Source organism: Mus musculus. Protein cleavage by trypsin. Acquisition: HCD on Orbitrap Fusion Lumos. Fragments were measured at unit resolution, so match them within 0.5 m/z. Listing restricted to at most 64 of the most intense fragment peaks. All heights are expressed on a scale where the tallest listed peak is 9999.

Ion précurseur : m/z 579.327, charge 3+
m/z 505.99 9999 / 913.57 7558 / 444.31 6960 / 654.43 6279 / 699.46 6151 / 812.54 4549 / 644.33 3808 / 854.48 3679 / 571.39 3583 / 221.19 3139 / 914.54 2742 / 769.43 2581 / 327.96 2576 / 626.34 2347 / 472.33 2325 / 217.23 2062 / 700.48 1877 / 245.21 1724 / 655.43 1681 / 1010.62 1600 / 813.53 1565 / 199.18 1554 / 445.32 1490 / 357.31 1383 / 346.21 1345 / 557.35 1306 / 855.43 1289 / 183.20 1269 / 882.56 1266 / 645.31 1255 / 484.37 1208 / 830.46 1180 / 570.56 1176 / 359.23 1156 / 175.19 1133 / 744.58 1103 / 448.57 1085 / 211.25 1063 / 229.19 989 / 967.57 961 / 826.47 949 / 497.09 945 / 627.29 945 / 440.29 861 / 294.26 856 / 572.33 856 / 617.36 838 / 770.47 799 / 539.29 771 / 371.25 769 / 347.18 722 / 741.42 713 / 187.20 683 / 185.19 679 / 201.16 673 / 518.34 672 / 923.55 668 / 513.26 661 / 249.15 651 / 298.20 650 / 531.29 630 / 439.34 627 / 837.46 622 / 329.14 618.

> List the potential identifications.
IPMTNSPLLDPLPSLK (0.99)

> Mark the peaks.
[(444.31, "y4"), (557.35, "y5"), (654.43, "y6"), (327.96, "y6++"), (769.43, "y7"), (882.56, "y8"), (211.25, "b2"), (644.33, "b6"), (741.42, "b7"), (371.25, "b7++"), (854.48, "b8"), (967.57, "b9"), (484.37, "b9++"), (626.34, "b6-H2O"), (837.46, "b8-NH3"), (183.20, "a2"), (445.32, "y4 M+1"), (645.31, "b6 M+1"), (655.43, "y6 M+1"), (770.47, "y7 M+1"), (855.43, "b8 M+1")]

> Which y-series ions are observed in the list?
y4, y5, y6, y7 and y8.

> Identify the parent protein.
Netrin receptor UNC5B (Unc5b, Q8K1S3), residues 466 to 481.

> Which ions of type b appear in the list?
b2, b6, b7, b8 and b9.